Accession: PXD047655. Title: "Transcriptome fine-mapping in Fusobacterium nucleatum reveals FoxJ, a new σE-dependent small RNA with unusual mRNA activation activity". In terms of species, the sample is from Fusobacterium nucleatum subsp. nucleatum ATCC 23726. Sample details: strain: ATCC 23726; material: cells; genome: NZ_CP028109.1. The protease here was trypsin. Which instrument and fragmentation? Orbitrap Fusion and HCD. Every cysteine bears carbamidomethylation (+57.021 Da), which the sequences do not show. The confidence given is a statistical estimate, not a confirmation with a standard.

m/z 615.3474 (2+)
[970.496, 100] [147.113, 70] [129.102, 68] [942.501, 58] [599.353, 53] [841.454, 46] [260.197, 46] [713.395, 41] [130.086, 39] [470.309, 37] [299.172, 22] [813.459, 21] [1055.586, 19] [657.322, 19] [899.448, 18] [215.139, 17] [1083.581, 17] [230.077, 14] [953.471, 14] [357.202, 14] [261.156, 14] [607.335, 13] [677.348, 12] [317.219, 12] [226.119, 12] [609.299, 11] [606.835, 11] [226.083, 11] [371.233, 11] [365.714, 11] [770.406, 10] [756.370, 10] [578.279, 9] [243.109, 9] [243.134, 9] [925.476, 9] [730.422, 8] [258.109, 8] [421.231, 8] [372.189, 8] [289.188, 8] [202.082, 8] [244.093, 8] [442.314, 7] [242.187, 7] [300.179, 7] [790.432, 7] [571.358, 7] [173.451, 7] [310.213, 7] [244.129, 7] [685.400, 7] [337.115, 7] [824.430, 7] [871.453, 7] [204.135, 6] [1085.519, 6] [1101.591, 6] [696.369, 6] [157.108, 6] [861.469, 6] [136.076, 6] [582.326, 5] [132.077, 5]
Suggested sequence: RLTVENQELK
Confidence: 0.99
Modifications: none
Molecular formula: C52H92N16O18
Precursor error: +2.2 ppm
Matched intensity: 73%
Backbone bonds with an ion: 6 of 9
Measured neutral mass: 1228.680 Da
Residues whose order the peaks leave open: R1-V4
Identified fragments: y1 at 147.113, y2 at 260.197, b4 at 470.309, b5 at 599.353, b5++ at 300.179, b6 at 713.395, b6++ at 357.202, b7 at 841.454, b7++ at 421.231, b8 at 970.496, b9 at 1083.581, y1-H2O at 129.102, y1-NH3 at 130.086, y2-H2O at 242.187, y3-H2O at 371.233, b5-NH3 at 582.326, b6-NH3 at 696.369, b7-NH3 at 824.430, b8-NH3 at 953.471, a4 at 442.314, a5 at 571.358, a6 at 685.400, a7 at 813.459, a8 at 942.501, a9 at 1055.586, parent-NH3++ at 606.835, internal LT at 215.139, internal EN-H2O at 226.083, internal NQ at 243.109, internal EL at 243.134, internal EN at 244.093, internal QE at 258.109, parent-NH3++ M+1 at 607.335